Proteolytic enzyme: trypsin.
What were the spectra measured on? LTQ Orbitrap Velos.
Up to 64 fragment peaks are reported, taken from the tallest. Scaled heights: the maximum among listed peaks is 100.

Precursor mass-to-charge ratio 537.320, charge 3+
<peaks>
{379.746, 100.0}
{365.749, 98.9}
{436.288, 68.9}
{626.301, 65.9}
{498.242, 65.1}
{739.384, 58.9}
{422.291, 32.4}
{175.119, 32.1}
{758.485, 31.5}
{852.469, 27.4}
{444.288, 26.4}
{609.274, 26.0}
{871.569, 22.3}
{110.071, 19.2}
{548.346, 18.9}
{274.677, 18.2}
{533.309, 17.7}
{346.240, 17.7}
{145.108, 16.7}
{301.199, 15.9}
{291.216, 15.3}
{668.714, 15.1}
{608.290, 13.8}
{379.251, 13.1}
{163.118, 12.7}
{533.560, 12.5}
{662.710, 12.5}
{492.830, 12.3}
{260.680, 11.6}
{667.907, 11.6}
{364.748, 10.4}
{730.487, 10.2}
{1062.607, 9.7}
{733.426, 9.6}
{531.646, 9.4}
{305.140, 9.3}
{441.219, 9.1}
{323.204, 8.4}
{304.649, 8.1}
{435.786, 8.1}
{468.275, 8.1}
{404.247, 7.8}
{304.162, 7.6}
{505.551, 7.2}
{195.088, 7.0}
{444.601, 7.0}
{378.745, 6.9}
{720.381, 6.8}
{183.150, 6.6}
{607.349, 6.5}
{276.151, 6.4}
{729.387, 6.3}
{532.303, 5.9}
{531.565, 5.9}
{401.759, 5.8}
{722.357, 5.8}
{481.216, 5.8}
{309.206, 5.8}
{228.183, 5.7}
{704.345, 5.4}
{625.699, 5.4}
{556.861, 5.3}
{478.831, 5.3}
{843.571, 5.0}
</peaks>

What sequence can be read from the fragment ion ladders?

The neutral mass of the precursor (m/z 537.320, 3+) is 1608.938 Da.

Stepping through the y ions from the C-terminus, beginning from water plus a proton (19.018):
y1 175.119: +156.101 = R
y2 304.162: +129.043 = E
y3 441.219: +137.057 = H
y4 498.242: +57.023 = G
y5 626.301: +128.059 = Q
y6 739.384: +113.083 = L/I
y7 852.469: +113.085 = L/I
y9 1062.607: +210.138 = a mass that would fit L/I + P
From the last y ion up to MH+: 547.34 = a mass that would fit K(+144.10) + M, after taking off the terminal +144.10

b series, read from the N-terminus, beginning at a proton (1.007):
b1 276.151: +275.144 = M with the terminal +144.10
b2 548.346: +272.195 = K(+144.10)
b4 758.485: +210.139 = a mass that would fit L/I + P
b5 871.569: +113.084 = L/I

Combined: [iTRAQ4plex]-MK[iTRAQ4plex][gap 210.139]LLQGHER. These steps give only the mass of each gap. Mass does not tell L from I, so L stands for either.

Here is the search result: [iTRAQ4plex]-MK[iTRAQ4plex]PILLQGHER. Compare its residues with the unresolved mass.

- PI: calculated 210.137, observed 210.139
Its calculated mass is 1608.938 Da, and the precursor gives 1608.938.

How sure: 99%
Identified fragments: imm. H 110.07, y1 175.12, int(GH) 195.09, b2++ 274.68, b1 276.15, y2 304.16, y5-H2O++ 304.65, y5-NH3++ 305.14, b3++ 323.20, b4++ 379.75, b5++ 436.29, y3 441.22, y4-NH3 481.22, b6++ 492.83, y4 498.24, prec-NH3+++ 531.65, b2 548.35, b7++ 556.86, y5-H2O 608.29, y5-NH3 609.27, y5 626.30, y10++ 667.91, y6-NH3 722.36, a4 730.49, y6 739.38, b4 758.49, a5 843.57, y7 852.47, b5 871.57, y9 1062.61